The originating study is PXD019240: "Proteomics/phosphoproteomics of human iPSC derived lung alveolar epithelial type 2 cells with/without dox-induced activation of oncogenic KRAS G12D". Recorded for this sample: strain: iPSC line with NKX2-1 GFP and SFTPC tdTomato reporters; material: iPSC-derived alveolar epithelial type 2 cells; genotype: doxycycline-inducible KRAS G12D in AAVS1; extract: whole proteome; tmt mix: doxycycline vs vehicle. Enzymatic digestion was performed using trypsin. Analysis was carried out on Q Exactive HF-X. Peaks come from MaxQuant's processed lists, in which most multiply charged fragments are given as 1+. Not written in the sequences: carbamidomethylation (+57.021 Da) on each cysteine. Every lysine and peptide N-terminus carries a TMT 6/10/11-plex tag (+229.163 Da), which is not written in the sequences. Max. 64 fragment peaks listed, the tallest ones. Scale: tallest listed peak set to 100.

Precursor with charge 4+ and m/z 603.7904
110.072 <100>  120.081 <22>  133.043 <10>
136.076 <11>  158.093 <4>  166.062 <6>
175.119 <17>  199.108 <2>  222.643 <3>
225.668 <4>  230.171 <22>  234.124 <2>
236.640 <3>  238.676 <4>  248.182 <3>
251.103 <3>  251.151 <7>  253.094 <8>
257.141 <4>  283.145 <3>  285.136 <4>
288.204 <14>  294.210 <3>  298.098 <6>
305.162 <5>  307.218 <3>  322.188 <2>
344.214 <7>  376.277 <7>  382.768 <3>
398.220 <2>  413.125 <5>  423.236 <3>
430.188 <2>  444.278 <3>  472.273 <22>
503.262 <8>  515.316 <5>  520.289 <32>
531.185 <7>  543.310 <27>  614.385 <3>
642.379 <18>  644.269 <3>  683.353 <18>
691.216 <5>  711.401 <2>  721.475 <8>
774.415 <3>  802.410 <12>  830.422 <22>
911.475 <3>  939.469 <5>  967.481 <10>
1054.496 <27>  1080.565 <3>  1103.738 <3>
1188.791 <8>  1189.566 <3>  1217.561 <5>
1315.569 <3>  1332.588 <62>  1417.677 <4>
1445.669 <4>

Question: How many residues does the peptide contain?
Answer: Number of residues: 17.

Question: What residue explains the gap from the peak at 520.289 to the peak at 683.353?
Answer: Gap of 163.064 observed, consistent with residue mass 163.063 for tyrosine (Y).

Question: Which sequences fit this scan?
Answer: NQAVCHDYDIHFYPTFR (secure, 99%)

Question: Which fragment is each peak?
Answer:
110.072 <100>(imm. H)  120.081 <22>(imm. F)  133.043 <10>(imm. C(cam))
136.076 <11>(imm. Y)  158.093 <4>(y1-NH3)  166.062 <6>(unknown)
175.119 <17>(y1)  199.108 <2>(internal-PT)  222.643 <3>(unknown)
225.668 <4>(unknown)  230.171 <22>(intact tag)  234.124 <2>(unknown)
236.640 <3>(unknown)  238.676 <4>(unknown)  248.182 <3>(unknown)
251.103 <3>(unknown)  251.151 <7>(internal-IH)  253.094 <8>(internal-HD)
257.141 <4>(internal-HF-CO)  283.145 <3>(unknown)  285.136 <4>(internal-HF)
288.204 <14>(unknown)  294.210 <3>(unknown)  298.098 <6>(internal-CH)
305.162 <5>(y2-NH3)  307.218 <3>(unknown)  322.188 <2>(y2)
344.214 <7>(b1)  376.277 <7>(unknown)  382.768 <3>(unknown)
398.220 <2>(internal-IHF)  413.125 <5>(internal-CHD)  423.236 <3>(y3)
430.188 <2>(unknown)  444.278 <3>(a2)  472.273 <22>(b2)
503.262 <8>(y4-NH3)  515.316 <5>(a3)  520.289 <32>(y4)
531.185 <7>(internal-HDYD)  543.310 <27>(b3)  614.385 <3>(a4)
642.379 <18>(b4)  644.269 <3>(unknown)  683.353 <18>(y5)
691.216 <5>(unknown)  711.401 <2>(unknown)  721.475 <8>(unknown)
774.415 <3>(a5)  802.410 <12>(b5)  830.422 <22>(y6)
911.475 <3>(a6)  939.469 <5>(b6)  967.481 <10>(y7)
1054.496 <27>(b7)  1080.565 <3>(y8)  1103.738 <3>(unknown)
1188.791 <8>(unknown)  1189.566 <3>(a8)  1217.561 <5>(b8)
1315.569 <3>(b9-NH3)  1332.588 <62>(b9)  1417.677 <4>(a10)
1445.669 <4>(b10)